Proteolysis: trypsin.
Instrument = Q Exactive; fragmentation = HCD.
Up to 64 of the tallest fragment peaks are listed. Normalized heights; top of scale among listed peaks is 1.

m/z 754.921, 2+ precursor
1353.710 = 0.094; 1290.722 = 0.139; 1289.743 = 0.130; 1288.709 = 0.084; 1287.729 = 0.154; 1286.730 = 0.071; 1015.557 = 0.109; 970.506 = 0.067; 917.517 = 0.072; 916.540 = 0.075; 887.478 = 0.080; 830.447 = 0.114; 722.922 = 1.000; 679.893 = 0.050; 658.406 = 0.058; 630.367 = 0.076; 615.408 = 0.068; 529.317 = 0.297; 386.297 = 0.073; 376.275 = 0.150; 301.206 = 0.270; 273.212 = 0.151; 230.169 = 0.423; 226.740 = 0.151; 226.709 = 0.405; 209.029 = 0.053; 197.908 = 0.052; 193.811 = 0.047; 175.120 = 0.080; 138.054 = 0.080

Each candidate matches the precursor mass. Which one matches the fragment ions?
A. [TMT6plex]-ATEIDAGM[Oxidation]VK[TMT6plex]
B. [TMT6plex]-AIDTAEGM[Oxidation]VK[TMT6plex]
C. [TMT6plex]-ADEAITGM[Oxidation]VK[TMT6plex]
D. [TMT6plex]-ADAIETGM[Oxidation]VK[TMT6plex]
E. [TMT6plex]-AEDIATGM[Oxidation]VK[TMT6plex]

B, [TMT6plex]-AIDTAEGM[Oxidation]VK[TMT6plex]. Count the b and y ions that match: 4 for A, 6 for B, 4 for C, 4 for D and 4 for E.

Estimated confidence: 99%
Assigned peaks:
whole tag 230.169
a(1) 273.212
b(1) 301.206
y(1) 376.275
a(2) 386.297
b(3) 529.317
y(4)-CH4SO 615.408
b(4) 630.367
precursor-CH4SO++ 722.922
b(6) 830.447
b(7) 887.478
y(7)-CH4SO 916.540
b(8)-CH4SO 970.506